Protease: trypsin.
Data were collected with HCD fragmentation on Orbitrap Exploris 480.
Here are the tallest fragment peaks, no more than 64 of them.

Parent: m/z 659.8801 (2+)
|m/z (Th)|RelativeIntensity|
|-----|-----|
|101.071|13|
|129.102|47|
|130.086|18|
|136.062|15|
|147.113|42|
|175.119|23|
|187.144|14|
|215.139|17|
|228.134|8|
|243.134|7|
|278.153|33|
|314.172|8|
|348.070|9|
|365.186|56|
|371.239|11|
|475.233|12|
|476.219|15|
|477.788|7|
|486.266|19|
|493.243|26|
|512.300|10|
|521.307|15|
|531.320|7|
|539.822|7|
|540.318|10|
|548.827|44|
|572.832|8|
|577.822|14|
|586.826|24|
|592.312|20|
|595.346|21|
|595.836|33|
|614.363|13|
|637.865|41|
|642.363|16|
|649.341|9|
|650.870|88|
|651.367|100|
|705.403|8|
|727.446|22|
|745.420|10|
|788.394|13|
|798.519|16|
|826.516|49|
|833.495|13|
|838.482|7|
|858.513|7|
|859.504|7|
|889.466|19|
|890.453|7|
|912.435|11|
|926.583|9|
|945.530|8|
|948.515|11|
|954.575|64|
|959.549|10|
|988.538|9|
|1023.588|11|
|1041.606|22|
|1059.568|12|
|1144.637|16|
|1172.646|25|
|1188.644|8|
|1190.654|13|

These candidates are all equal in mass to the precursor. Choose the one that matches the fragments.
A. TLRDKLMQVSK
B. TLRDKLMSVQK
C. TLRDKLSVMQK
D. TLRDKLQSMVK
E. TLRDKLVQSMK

Option E. Number of matched b and y ions: 12 for A, 13 for B, 12 for C, 12 for D and 20 for E.

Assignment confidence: very strong, 99%
Fragment annotation:
101.071 → imm(Q)
129.102 → y1-H2O
130.086 → y1-NH3
147.113 → y1
187.144 → a2
215.139 → b2
228.134 → internal VQ
278.153 → y2
365.186 → y3
371.239 → b3
475.233 → y4-H2O
476.219 → y4-NH3
477.788 → b8++
486.266 → b4
493.243 → y4
512.300 → b9-H2O++
521.307 → b9++
577.822 → b10-H2O++
586.826 → b10++
592.312 → y5
614.363 → b5
650.870 → prec-H2O++
651.367 → prec-NH3++
705.403 → y6
727.446 → b6
798.519 → a7
826.516 → b7
833.495 → y7
926.583 → a8
948.515 → y8
954.575 → b8
1023.588 → b9-H2O
1041.606 → b9
1172.646 → b10